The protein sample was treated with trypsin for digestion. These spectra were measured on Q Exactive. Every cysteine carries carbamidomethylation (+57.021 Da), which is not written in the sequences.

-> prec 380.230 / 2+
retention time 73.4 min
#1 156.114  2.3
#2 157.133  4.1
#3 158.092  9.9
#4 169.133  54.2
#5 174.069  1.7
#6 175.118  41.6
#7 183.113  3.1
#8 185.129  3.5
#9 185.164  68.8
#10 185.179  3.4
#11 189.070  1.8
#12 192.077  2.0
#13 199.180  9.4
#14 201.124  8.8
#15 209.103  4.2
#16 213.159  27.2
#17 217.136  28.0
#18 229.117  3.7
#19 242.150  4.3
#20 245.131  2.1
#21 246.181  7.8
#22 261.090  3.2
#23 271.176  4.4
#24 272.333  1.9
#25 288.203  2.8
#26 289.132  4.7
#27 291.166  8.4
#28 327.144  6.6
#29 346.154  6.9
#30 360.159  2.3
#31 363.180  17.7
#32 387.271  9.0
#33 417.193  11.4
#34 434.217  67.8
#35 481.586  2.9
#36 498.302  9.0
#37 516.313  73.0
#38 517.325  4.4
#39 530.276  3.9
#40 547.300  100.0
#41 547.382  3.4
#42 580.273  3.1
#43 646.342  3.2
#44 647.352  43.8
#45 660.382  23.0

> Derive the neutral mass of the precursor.
758.445 Da, calculated as (m/z − 1.00728) × 2.

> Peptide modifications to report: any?
No, none.

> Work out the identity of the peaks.
| m/z | ion |
|---|---|
| 157.133 | int. IA-CO |
| 158.092 | y1-NH3 |
| 175.118 | y1 |
| 185.129 | int. IA |
| 185.164 | a2 |
| 189.070 | int. GM |
| 213.159 | b2 |
| 242.150 | int. IAG |
| 289.132 | y2-NH3 |
| 346.154 | y3-NH3 |
| 363.180 | y3 |
| 417.193 | y4-NH3 |
| 434.217 | y4 |
| 530.276 | y5-NH3 |
| 547.300 | y5 |
| 660.382 | y6 |

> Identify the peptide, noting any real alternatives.
VLIAGMR 0.99